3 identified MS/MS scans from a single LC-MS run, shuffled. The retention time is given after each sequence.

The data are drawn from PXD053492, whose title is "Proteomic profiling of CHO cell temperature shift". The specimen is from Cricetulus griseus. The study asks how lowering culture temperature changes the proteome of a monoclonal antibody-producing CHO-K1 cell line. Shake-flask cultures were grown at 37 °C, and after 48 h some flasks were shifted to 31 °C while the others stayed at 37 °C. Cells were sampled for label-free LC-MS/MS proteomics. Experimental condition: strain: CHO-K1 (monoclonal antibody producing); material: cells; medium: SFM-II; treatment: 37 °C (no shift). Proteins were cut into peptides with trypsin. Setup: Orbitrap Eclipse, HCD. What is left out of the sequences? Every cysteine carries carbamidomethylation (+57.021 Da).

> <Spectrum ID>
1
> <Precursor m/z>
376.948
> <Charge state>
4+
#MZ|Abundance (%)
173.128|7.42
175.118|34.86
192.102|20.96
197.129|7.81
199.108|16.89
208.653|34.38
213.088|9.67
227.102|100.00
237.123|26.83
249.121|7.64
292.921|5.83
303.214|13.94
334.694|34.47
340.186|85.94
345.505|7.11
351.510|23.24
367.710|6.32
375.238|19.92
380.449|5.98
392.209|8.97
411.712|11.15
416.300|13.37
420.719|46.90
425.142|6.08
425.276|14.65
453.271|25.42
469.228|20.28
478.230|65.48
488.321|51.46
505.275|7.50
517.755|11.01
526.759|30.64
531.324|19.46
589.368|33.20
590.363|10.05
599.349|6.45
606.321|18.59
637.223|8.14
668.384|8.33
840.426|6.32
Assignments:
175.118 → y1 +R
303.214 → y2 +K
416.300 → y3 +L
208.653 → y3++
531.324 → y4 +D
668.384 → y5 +H
334.694 → y5++
392.209 → y6++ +D
840.426 → y7 +G
420.719 → y7++
478.230 → y8++ +D
526.759 → y9++ +P
351.510 → y9+++
227.102 → b2 +PE
340.186 → b3 +I
453.271 → b4 +L
411.712 → y7-H2O++
469.228 → y8-H2O++
517.755 → y9-H2O++
199.108 → a2
425.276 → a4
213.088 → int(PD)
425.142 → int(DGDH)
637.223 → int(PDGDHD)
Likeliest peptide: PEILPDGDHDLKR
Assignment confidence: confident
Close rivals: none found
Retention time: 45.3 min

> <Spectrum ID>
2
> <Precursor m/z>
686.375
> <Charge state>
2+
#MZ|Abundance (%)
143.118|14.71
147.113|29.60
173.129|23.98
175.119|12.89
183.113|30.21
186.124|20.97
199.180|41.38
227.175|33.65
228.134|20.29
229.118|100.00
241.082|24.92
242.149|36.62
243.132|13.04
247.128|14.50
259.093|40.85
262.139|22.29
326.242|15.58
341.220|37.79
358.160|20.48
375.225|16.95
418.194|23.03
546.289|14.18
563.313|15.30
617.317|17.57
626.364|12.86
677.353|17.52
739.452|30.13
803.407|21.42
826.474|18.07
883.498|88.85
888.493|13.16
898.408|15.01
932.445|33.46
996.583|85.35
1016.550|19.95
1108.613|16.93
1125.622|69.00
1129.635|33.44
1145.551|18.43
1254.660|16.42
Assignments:
247.128 → y2 +EV
626.364 → b6
739.452 → b7 +I
826.474 → b8 +S
883.498 → b9 +G
996.583 → b10 +I
1125.622 → b11 +E
563.313 → b11++
1254.660 → b12 +E
229.118 → y2-H2O
358.160 → y3-H2O
1108.613 → b11-NH3
228.134 → int(NI)
241.082 → int(EE-H2O)
243.132 → int(IE)
259.093 → int(EE)
Likeliest peptide: KLGVNNISGIEEV
Assignment confidence: confident
Close rivals: none found
Retention time: 76.4 min

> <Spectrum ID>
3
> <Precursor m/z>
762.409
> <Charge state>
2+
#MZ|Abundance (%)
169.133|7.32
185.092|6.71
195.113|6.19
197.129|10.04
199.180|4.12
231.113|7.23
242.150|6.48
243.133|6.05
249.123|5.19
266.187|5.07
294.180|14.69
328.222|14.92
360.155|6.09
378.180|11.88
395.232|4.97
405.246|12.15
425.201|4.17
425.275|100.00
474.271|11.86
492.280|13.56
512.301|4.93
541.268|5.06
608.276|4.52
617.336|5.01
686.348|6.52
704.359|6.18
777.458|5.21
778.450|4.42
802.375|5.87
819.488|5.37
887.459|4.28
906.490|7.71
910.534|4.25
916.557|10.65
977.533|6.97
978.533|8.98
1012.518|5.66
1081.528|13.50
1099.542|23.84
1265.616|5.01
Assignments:
328.222 → y3 +PVL
425.275 → y4 +P
512.301 → y5 +S
819.488 → y8 +PPL
916.557 → y9 +P
249.123 → b2 +FT
608.276 → b5 +FPD
802.375 → b7 +PP
1012.518 → b9 +PL
1099.542 → b10 +S
231.113 → b2-H2O
378.180 → b3-H2O
1081.528 → b10-H2O
169.133 → int(PV-CO)
185.092 → int(SP)
195.113 → int(PP)
197.129 → int(PV)
294.180 → int(PPV)
360.155 → int(FPD)
405.246 → int(PPPL)
492.280 → int(PPPLS)
Likeliest peptide: FTFPDPPPLSPPVL
Assignment confidence: confident
Close rivals: none found
Retention time: 136.7 min